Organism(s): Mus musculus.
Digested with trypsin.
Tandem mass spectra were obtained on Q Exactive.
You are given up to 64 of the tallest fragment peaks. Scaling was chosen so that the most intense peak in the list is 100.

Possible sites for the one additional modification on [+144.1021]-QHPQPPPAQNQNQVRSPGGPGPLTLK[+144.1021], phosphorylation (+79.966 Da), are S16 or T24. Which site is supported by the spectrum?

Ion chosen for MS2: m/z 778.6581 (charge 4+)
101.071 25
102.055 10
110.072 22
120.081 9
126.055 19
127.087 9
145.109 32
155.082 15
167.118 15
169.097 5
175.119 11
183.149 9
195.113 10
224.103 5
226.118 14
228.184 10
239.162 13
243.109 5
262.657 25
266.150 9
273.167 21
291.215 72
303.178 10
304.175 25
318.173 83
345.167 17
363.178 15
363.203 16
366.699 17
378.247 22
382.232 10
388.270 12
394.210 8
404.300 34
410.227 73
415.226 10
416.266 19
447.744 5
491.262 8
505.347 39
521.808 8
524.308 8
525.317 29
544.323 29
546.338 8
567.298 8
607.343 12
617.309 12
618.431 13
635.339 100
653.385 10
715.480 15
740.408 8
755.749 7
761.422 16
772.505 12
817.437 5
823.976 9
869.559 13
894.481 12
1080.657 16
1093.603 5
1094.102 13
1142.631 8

Looking at y3 at 505.347, y5 at 715.480 and y10 at 1080.657, the match is with S16, not with T24. The modification is on S16: [+144.1021]-QHPQPPPAQNQNQVRS[+79.9663]PGGPGPLTLK[+144.1021].

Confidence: 0.99
Peak assignments:
291.22: y1
404.30: y2
505.35: y3
618.43: y4
715.48: y5
772.51: y6
869.56: y7
1080.66: y10
273.17: b1
410.23: b2
635.34: b4
318.17: b4²⁺
366.70: b5²⁺
415.23: b6²⁺
378.25: y6-NH3²⁺
653.39: y12-H3PO4²⁺
823.98: y15-H3PO4²⁺
382.23: a2
607.34: a4
127.09: internal-PG-CO
155.08: internal-PG
167.12: internal-PP-CO
169.10: internal-PA
195.11: internal-PP
226.12: internal-PQ
243.11: internal-QN
266.15: internal-PPA
363.18: internal-HPQ
363.20: internal-PPPA
394.21: internal-PPAQ
491.26: internal-PPPAQ
101.07: immonium Q
110.07: immonium H
145.11: intact tag